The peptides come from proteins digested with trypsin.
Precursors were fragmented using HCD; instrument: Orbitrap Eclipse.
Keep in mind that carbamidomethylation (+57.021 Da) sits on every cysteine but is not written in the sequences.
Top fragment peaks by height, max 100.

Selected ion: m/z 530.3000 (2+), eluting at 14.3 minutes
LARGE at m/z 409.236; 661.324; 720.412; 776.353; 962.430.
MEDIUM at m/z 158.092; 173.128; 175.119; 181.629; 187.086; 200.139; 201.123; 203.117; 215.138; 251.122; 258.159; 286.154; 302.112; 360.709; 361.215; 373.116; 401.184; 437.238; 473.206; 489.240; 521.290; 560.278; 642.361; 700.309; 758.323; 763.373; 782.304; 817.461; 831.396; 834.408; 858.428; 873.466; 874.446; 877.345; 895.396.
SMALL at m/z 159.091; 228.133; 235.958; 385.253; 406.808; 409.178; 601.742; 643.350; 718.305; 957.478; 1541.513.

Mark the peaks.
175.119 = y1 +R; 385.253 = y3 +PI; 720.412 = y6 +PTH; 360.709 = y6++; 817.461 = y7 +P; 409.236 = y7++; 437.238 = b4; 158.092 = y1-NH3; 215.138 = a2; 521.290 = precursor-H2O++; 643.350 = internal PPTHPI

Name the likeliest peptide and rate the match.
ELPPTHPIR (0.98)

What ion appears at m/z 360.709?
Peak at m/z 360.709, assigned y6++: the last 6 residues (PTHPIR), charge 2+.

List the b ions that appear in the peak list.
b4.